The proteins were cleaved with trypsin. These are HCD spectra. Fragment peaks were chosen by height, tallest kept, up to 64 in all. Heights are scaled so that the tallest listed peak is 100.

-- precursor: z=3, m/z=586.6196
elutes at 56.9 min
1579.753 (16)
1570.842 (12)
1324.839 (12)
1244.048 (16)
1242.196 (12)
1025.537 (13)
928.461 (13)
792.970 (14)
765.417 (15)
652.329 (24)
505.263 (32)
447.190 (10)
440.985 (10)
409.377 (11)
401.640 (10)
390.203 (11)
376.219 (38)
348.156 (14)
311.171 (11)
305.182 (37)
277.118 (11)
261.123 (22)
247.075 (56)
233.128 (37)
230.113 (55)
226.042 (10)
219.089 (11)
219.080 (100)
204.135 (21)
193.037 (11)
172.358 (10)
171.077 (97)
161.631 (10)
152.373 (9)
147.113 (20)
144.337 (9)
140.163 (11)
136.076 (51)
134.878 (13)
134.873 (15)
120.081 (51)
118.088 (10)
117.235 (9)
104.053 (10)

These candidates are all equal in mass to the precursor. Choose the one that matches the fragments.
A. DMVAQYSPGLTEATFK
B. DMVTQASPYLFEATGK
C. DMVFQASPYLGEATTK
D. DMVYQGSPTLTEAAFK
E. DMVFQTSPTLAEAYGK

Candidate B: DMVTQASPYLFEATGK.

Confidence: firm
Peak labels: 104.053 [immonium M] | 120.081 [immonium F] | 136.076 [immonium Y] | 147.113 [y1] | 204.135 [y2] | 219.080 [a2] | 230.113 [int TQ] | 233.128 [int PY-CO] | 247.075 [b2] | 261.123 [int PY] | 277.118 [int FE] | 305.182 [y3] | 348.156 [int SPY] | 376.219 [y4] | 390.203 [int LFE] | 447.190 [b4] | 505.263 [y5] | 652.329 [y6] | 765.417 [y7] | 1025.537 [y9]